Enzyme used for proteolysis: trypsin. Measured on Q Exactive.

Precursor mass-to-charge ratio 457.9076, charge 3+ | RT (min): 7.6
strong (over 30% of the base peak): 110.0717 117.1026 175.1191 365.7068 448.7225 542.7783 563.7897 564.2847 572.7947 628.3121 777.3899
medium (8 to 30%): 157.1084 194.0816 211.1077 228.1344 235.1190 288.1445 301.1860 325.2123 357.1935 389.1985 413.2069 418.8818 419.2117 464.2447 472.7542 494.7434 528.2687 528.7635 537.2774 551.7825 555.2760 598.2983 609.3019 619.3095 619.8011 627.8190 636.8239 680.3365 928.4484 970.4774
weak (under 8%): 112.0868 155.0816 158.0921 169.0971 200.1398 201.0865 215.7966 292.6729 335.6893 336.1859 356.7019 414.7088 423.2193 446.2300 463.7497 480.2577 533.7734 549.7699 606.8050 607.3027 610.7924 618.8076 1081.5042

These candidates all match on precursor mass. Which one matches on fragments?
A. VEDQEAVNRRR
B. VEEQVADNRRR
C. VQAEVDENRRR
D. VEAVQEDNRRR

It's C: VQAEVDENRRR. b and y ions with a match: 3 for A, 3 for B, 9 for C and 4 for D.

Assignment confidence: 99%
Fragment assignments: 112.0868 immonium R-NH3 | 157.1084 y1-H2O | 158.0921 y1-NH3 | 175.1191 y1 | 200.1398 a2 | 201.0865 internal AE | 211.1077 b2-NH3 | 228.1344 b2 | 292.6729 y4-NH3²⁺ | 301.1860 y4²⁺ | 356.7019 y5-H2O²⁺ | 357.1935 y5-NH3²⁺ | 365.7068 y5²⁺ | 414.7088 y6-NH3²⁺ | 423.2193 y6²⁺ | 463.7497 y7-H2O²⁺ | 464.2447 y7-NH3²⁺ | 472.7542 y7²⁺ | 528.2687 y8-H2O²⁺ | 528.7635 y8-NH3²⁺ | 537.2774 y8²⁺ | 563.7897 y9-H2O²⁺ | 564.2847 y9-NH3²⁺ | 572.7947 y9²⁺ | 627.8190 y10-H2O²⁺ | 628.3121 y10-NH3²⁺ | 636.8239 y10²⁺
Apparently also in the isolation window: HPAEYAAR, 2+, precursor 457.73. Ions: 235.1190 b2 | 480.2577 y4 | 609.3019 y5 | 680.3365 y6 | 777.3899 y7